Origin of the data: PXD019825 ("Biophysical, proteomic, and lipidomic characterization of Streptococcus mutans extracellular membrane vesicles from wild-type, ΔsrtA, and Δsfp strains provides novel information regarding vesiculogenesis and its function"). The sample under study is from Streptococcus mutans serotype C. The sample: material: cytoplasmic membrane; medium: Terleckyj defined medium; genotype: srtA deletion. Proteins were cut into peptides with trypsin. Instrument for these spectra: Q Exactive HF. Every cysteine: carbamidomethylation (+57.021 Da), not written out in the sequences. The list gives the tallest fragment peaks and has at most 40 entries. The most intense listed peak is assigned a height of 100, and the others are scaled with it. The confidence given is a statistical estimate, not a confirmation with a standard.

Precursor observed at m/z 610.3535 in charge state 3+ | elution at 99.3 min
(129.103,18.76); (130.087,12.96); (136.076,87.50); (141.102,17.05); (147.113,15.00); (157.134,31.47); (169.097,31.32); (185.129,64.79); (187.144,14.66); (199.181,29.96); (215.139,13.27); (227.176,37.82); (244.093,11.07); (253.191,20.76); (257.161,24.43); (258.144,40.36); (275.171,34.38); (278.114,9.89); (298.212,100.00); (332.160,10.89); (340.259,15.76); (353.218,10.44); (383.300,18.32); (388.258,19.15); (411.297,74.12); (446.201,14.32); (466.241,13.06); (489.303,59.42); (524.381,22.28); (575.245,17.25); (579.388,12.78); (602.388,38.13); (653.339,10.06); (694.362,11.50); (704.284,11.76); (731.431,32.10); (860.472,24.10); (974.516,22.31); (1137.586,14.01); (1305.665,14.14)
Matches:
1) IAILLPAYNEEITIQK (0.99)
Elemental formula: C85H141N19O25
Calculated mass: 1828.0346 Da
Intensity explained: 94%
Bonds covered: 13 of 15
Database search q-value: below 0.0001
Order taken from the database: I1-A2, P6-A7
Peaks accounted for:
mz,ion
129.103,y_1-H2O
130.087,y_1-NH3
136.076,imm. Y
141.102,internal PA-CO
147.113,y_1
157.134,a_2
169.097,internal PA
185.129,b_2
187.144,internal IT-CO
199.181,internal IL-CO
215.139,internal IT
227.176,internal IL
244.093,internal NE
257.161,y_2-H2O
258.144,y_2-NH3
275.171,y_2
278.114,internal YN
298.212,b_3
332.160,internal PAY
340.259,internal ILL
383.300,a_4
388.258,y_3
411.297,b_4
446.201,internal PAYN
489.303,y_4
524.381,b_5
575.245,internal PAYNE
602.388,y_5
653.339,y_11++
704.284,internal PAYNEE
731.431,y_6
860.472,y_7
974.516,y_8
1137.586,y_9
1305.665,y_11